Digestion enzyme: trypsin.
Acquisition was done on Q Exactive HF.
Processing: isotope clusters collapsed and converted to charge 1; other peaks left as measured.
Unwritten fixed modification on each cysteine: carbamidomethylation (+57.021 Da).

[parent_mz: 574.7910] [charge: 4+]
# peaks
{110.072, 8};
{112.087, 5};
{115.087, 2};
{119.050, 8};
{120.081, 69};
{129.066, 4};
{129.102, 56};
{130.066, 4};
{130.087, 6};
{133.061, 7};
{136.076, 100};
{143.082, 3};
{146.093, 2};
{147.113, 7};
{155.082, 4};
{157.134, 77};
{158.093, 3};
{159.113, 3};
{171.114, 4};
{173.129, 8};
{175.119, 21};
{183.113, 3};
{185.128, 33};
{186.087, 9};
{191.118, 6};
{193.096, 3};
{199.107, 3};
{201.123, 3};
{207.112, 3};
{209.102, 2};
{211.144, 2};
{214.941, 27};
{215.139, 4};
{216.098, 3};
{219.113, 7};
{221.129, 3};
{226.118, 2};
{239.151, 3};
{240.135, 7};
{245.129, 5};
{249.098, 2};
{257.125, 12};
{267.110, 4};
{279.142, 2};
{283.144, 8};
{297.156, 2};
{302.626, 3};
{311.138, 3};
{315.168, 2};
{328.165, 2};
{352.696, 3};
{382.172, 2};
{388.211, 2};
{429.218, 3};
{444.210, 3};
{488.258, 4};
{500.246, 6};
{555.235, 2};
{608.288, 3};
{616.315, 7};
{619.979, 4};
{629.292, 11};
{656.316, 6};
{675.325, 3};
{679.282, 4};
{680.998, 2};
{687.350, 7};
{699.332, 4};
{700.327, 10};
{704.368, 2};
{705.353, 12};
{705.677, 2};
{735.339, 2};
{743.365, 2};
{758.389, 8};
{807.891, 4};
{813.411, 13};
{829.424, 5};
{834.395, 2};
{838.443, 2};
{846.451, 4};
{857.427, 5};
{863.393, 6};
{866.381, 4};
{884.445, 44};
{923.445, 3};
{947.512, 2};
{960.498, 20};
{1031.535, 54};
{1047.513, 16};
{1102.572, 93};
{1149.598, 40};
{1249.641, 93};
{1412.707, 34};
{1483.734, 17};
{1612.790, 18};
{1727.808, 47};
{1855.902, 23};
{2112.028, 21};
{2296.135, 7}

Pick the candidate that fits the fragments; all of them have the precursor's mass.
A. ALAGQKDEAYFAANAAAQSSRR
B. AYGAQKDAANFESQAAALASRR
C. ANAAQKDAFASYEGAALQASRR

Best fit: A
The matched b and y ions number 19 for A, 2 for B and 6 for C.

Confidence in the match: secure
Assigned peaks: {"136.076": "imm Y", "1102.572": "y11", "1249.641": "y12", "157.134": "a2", "120.081": "imm F", "1031.535": "y10", "1727.808": "y16", "884.445": "b9", "1412.707": "y13", "185.128": "b2", "1855.902": "y17", "2112.028": "y20", "175.119": "y1", "960.498": "y9", "1612.790": "y15", "1483.734": "y14", "1047.513": "b10", "813.411": "b8", "257.125": "AGQ internal", "186.087": "GQ internal", "758.389": "y7-NH3", "283.144": "YF-CO internal", "616.315": "y5-NH3", "2296.135": "prec", "687.350": "y6-NH3", "219.113": "FA internal", "191.118": "FA-CO internal", "829.424": "y8-NH3", "112.087": "imm R-NH3", "846.451": "y8", "488.258": "y4-NH3", "129.066": "AG internal", "352.696": "y6++", "311.138": "YF internal", "444.210": "KDEA internal", "158.093": "y1-NH3", "216.098": "QS internal", "143.082": "AA internal", "115.087": "AA-CO internal", "388.211": "y7++", "680.998": "y19+++"}